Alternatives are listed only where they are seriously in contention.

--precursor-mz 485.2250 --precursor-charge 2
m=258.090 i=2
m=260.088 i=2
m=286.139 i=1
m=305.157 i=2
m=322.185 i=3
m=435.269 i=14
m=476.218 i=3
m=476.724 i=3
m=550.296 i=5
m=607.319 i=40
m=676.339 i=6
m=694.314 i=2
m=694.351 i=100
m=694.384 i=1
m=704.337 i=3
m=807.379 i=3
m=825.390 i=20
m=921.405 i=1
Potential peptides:
  GMSGLDAYR	35%
  GSMGLDAYR	25%
Two adjacent residues could be the other way round.
Observed mass: 968.435 Da
Assignments (top candidate): y6+ = 694.35 | y6-H2O+ = 676.34 | b3-H2O+ = 258.09 | precursor-H2O++ = 476.22 | int. GLD = 286.14 | precursor-H2O++ M+1 = 476.72

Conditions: Taxonomy: Caulobacter vibrioides NA1000. Recorded for this sample: strain: NA1000; medium: PYE. The digestion used trypsin. MS/MS acquired on timsTOF Pro.